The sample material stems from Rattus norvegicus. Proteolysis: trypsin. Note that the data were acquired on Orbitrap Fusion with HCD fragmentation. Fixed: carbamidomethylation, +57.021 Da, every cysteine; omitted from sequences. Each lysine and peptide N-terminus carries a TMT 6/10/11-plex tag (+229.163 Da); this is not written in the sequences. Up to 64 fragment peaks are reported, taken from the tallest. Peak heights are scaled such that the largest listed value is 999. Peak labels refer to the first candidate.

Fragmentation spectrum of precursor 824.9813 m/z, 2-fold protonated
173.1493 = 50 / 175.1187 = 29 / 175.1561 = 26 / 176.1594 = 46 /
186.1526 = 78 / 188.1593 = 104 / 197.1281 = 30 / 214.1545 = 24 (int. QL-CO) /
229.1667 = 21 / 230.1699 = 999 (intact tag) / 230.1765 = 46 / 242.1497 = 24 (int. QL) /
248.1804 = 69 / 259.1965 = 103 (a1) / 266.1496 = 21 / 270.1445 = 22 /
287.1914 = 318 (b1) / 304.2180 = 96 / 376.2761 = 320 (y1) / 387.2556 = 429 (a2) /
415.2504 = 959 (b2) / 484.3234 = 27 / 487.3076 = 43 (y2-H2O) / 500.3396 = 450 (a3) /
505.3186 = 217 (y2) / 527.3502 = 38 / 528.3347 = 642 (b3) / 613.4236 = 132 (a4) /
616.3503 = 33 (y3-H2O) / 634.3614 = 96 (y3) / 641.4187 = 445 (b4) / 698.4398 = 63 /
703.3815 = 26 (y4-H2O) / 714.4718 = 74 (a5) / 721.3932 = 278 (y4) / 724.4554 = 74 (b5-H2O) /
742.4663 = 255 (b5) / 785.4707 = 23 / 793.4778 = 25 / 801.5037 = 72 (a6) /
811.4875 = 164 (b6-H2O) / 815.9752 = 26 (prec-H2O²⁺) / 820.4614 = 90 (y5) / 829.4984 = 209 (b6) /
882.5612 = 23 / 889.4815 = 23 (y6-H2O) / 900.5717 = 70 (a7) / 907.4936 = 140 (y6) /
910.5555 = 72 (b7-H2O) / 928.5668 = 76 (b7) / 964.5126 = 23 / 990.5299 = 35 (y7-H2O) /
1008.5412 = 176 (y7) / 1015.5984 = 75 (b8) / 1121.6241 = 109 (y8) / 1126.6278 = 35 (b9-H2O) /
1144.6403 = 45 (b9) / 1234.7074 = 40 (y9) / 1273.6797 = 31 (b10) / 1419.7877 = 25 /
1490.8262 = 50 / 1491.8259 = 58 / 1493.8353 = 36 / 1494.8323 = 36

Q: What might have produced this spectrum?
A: GQLLTSVSEEK (prob. 0.99)